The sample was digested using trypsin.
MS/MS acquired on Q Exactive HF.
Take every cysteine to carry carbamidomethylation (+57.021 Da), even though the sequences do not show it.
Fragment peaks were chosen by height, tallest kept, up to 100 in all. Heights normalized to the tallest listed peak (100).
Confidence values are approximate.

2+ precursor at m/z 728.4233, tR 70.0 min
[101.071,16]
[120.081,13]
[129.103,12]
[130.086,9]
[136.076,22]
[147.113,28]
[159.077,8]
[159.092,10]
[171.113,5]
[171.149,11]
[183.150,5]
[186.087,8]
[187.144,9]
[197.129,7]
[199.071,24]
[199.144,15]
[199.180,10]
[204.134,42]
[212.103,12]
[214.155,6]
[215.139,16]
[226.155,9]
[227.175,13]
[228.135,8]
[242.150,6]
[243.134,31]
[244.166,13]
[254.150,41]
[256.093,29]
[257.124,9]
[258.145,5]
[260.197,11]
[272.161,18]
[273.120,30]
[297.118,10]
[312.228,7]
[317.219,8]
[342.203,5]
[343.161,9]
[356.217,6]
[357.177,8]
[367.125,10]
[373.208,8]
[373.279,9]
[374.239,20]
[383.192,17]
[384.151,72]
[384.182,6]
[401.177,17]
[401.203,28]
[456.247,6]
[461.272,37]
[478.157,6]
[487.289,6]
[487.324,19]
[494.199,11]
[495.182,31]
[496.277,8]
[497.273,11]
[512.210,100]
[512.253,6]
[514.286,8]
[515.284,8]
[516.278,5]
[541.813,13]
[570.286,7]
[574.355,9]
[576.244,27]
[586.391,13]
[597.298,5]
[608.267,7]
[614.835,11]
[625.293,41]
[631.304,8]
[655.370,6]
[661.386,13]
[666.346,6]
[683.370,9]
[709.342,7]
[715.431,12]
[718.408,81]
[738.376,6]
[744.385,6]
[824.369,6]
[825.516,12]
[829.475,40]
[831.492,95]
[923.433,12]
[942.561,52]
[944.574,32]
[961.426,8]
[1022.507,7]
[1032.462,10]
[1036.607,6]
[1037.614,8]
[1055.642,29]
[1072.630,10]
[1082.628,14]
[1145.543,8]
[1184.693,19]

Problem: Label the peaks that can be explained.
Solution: y1-H2O 129.103 | y1-NH3 130.086 | y1 147.113 | b2 159.077 | a3 244.166 | b3-H2O 254.150 | y2 260.197 | b3 272.161 | int. NEV 343.161 | int. IEI 356.217 | int. LNE 357.177 | a4 373.208 | y3 373.279 | b4-H2O 383.192 | b4 401.203 | int. LNEV 456.247 | y4 487.324 | b5-H2O 496.277 | b5 514.286 | y5 586.391 | y6 715.431 | y7 829.475 | y8 942.561 | y9 1055.642 | y10 1184.693

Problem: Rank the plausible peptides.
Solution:
- GTIEILNEVNLIK | 99%

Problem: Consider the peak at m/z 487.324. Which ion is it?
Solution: The ion y4 accounts for m/z 487.324: the last 4 residues (NLIK), charge 1+.

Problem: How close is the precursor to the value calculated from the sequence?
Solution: The error is -1.6 ppm relative to the theoretical m/z of 728.4245.